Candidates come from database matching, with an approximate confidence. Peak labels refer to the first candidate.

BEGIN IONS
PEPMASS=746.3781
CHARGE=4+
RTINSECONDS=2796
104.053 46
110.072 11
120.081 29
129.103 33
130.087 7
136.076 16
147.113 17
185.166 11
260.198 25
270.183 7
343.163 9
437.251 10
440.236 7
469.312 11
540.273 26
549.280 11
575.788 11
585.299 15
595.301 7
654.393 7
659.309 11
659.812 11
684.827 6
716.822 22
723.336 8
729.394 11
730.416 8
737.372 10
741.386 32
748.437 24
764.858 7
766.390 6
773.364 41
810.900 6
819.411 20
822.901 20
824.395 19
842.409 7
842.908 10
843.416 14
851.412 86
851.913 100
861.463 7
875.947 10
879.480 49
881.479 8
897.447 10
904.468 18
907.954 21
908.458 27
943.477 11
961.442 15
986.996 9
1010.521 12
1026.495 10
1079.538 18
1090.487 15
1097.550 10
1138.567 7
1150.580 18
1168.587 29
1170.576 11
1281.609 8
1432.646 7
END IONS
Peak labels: 104.053 (immonium M) | 110.072 (immonium H) | 129.103 (y1-H2O) | 130.087 (y1-NH3) | 147.113 (y1) | 260.198 (y2) | 270.183 (LGV internal) | 343.163 (IDN internal) | 437.251 (b4) | 540.273 (b10-H2O²⁺) | 549.280 (b10²⁺) | 575.788 (b11-H2O²⁺) | 659.309 (y11²⁺) | 659.812 (y11²⁺ 13C) | 684.827 (y12-CH4SO²⁺) | 716.822 (y12²⁺) | 723.336 (y6) | 748.437 (b7) | 764.858 (y13-NH3²⁺) | 773.364 (y13²⁺) | 819.411 (y15-CH4SO²⁺) | 822.901 (y14²⁺) | 842.409 (y15-H2O²⁺) | 842.908 (y15-NH3²⁺) | 843.416 (y15-NH3²⁺ 13C) | 851.412 (y15²⁺) | 851.913 (y15²⁺ 13C) | 861.463 (b8-H2O) | 879.480 (b8) | 897.447 (y8-CH4SO) | 907.954 (y16²⁺) | 908.458 (y16²⁺ 13C) | 943.477 (y17²⁺) | 961.442 (y8) | 986.996 (y18²⁺) | 1010.521 (b9) | 1026.495 (y9-CH4SO) | 1079.538 (b10-H2O) | 1090.487 (y9) | 1097.550 (b10) | 1150.580 (b11-H2O) | 1168.587 (b11) | 1432.646 (y12)
Peptide call: ISVHPTLMMSALGVIDNIEHTNSM[+15.9949]DLK - near certain
Molecular formula: C127H212N34O42S3
Mass error: +5.8 ppm
Matched intensity: 77%
Bonds covered: 16 of 26
Protein: Phosphoribosylformylglycinamidine synthase subunit PurL (purL, Q6M0T9)
Organism: Methanococcus maripaludis
Neutral mass: 2981.483 Da
Order not shown by the fragments: I1-H4, P5-L7, N17-I18, H20-T21, N22-D25

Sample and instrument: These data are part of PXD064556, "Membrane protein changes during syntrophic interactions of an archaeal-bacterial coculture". Species listed for the study: Nitratidesulfovibrio vulgaris str. Hildenborough and Methanococcus maripaludis S2. Experimental condition: treatment: monoculture; material: whole cells; medium: CCMA medium, anaerobic, 37 °C; time: stationary phase. Protein cleavage by trypsin. Spectra from Orbitrap Exploris 480, fragmentation method HCD.